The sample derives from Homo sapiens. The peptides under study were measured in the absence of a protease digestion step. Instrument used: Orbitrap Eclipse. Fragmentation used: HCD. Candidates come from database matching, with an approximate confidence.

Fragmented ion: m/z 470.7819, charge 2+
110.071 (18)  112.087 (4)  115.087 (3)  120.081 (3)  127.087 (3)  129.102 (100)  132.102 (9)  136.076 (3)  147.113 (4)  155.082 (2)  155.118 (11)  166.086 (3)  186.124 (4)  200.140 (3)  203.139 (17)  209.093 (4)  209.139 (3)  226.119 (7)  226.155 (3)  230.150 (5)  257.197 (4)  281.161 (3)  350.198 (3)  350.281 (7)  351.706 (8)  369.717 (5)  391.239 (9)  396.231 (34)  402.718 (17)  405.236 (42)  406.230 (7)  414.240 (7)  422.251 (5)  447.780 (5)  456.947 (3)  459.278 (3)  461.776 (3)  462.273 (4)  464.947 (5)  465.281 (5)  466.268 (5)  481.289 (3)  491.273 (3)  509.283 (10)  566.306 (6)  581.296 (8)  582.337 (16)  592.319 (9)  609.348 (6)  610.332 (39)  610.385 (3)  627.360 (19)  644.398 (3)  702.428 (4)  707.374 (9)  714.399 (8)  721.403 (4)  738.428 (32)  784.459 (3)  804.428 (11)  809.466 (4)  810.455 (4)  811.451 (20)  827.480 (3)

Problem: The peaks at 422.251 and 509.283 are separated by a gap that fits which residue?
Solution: With a residue mass of 87.032, serine (S) matches the gap of 87.032.

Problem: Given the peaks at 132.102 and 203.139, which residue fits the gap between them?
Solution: The gap equals 71.037 and corresponds to alanine (A), which has a residue mass of 71.037.

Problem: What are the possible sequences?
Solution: RPPASTKAL
ID confidence: 99%
Next best: n/a

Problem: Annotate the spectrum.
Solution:
m/z 405.24: b8^2+
m/z 610.33: b6
m/z 396.23: b8-H2O^2+
m/z 738.43: b7
m/z 203.14: y2
m/z 582.34: a6
m/z 509.28: b5
m/z 592.32: b6-H2O
m/z 132.10: y1
m/z 422.25: b4
m/z 369.72: b7^2+
m/z 809.47: b8
m/z 721.40: b7-NH3
m/z 112.09: immonium R-NH3
m/z 462.27: p-NH3^2+
m/z 481.29: a5
m/z 491.27: b5-H2O
m/z 461.78: p-H2O^2+
m/z 784.46: y8

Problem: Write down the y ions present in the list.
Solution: y1, y2 and y8.